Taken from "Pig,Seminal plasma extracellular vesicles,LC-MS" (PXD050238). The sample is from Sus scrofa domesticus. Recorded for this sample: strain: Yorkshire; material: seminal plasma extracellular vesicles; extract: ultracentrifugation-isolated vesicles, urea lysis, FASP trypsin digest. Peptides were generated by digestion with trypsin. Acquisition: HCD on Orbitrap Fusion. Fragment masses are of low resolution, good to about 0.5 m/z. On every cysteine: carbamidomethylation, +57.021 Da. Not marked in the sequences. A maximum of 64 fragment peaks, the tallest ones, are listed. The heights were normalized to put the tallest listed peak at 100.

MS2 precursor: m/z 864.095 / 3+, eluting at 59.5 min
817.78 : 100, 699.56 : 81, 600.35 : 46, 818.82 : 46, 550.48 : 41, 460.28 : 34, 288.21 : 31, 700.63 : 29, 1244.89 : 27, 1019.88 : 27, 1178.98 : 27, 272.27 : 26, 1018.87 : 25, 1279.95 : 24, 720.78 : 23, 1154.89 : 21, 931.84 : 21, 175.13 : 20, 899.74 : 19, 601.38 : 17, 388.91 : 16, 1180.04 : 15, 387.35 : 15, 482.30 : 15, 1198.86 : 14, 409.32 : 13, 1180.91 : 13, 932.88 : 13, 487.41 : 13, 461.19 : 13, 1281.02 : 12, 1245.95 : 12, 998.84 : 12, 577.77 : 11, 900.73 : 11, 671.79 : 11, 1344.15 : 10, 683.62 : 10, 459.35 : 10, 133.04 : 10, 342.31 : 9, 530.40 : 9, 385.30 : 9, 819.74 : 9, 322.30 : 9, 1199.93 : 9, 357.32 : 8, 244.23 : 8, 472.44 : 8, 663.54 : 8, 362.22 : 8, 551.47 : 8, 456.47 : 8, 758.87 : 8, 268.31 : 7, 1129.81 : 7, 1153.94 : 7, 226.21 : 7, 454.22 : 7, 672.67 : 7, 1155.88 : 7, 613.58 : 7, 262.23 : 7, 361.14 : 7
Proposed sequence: YN[Deamidated]AHLVPEDGTLTCSNPGIYVLR
ID confidence: probable, 95%
Close rivals: none in contention
Modifications: deamidation on N2
Elemental formula: C114H176N30O37S
Monoisotopic mass: 2589.2533 Da
Matched intensity: 51%
Protein's organism: Sus scrofa
Residues the ladder does not order: Y1-H4, L5-V6, P7-T11, L22-R23
Annotation:
817.78 : 100 (y7), 699.56 : 81 (b6), 600.35 : 46 (n/a), 818.82 : 46 (y7 M+1), 550.48 : 41 (y4), 460.28 : 34 (n/a), 288.21 : 31 (y2), 700.63 : 29 (b6 M+1), 1244.89 : 27 (n/a), 1019.88 : 27 (n/a), 1178.98 : 27 (y10), 272.27 : 26 (n/a), 1018.87 : 25 (y9), 1279.95 : 24 (y11), 720.78 : 23 (y6), 1154.89 : 21 (n/a), 931.84 : 21 (y8), 175.13 : 20 (n/a), 899.74 : 19 (n/a), 601.38 : 17 (n/a), 388.91 : 16 (n/a), 1180.04 : 15 (y10 M+1), 387.35 : 15 (y3), 482.30 : 15 (n/a), 1198.86 : 14 (b11), 409.32 : 13 (n/a), 1180.91 : 13 (n/a), 932.88 : 13 (y8 M+1), 487.41 : 13 (b4), 461.19 : 13 (n/a), 1281.02 : 12 (y11 M+1), 1245.95 : 12 (n/a), 998.84 : 12 (n/a), 577.77 : 11 (n/a), 900.73 : 11 (n/a), 671.79 : 11 (n/a), 1344.15 : 10 (n/a), 683.62 : 10 (n/a), 459.35 : 10 (n/a), 133.04 : 10 (n/a), 342.31 : 9 (n/a), 530.40 : 9 (n/a), 385.30 : 9 (n/a), 819.74 : 9 (n/a), 322.30 : 9 (a3), 1199.93 : 9 (b11 M+1), 357.32 : 8 (n/a), 244.23 : 8 (n/a), 472.44 : 8 (n/a), 663.54 : 8 (y5), 362.22 : 8 (n/a), 551.47 : 8 (y4 M+1), 456.47 : 8 (n/a), 758.87 : 8 (n/a), 268.31 : 7 (n/a), 1129.81 : 7 (n/a), 1153.94 : 7 (n/a), 226.21 : 7 (n/a), 454.22 : 7 (n/a), 672.67 : 7 (n/a), 1155.88 : 7 (n/a), 613.58 : 7 (n/a), 262.23 : 7 (b2-NH3), 361.14 : 7 (y6++)